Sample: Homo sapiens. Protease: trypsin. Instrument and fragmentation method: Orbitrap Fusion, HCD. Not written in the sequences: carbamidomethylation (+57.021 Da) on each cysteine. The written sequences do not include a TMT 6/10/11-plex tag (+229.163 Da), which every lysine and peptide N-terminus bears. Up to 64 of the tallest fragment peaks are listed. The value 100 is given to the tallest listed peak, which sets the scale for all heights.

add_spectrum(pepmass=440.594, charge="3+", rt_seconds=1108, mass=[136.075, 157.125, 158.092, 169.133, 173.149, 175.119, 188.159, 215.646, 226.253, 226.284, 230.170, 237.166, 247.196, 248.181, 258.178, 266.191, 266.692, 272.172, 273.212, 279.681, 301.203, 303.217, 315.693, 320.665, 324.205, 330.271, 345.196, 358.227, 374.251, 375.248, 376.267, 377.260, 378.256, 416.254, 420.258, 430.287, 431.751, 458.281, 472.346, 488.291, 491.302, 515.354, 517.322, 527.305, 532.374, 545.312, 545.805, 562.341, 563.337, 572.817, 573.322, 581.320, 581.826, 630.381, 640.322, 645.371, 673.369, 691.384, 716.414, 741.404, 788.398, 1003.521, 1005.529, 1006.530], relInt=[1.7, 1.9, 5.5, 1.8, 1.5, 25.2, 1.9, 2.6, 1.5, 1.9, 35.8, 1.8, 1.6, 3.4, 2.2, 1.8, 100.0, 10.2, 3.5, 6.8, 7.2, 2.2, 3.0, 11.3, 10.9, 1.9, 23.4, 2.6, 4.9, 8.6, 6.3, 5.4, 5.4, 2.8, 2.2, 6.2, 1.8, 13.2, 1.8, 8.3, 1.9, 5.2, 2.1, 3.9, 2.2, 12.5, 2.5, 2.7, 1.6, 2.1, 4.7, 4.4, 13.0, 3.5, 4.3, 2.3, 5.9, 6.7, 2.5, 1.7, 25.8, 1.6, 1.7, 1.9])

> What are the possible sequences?
DISQN[+0.9840]KR 99%

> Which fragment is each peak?
175.119 y1, 532.374 y2, 266.692 y2^2, 324.205 y3^2, 431.751 y5^2, 488.291 y6^2, 345.196 b1, 458.281 b2, 545.312 b3, 673.369 b4, 788.398 b5, 158.092 y1-NH3, 515.354 y2-NH3, 258.178 y2-NH3^2, 630.381 y3-NH3, 315.693 y3-NH3^2, 527.305 b3-H2O, 430.287 a2, 517.322 a3, 645.371 a4, 230.170 intact tag

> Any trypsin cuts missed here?
Yes, 1: after K6.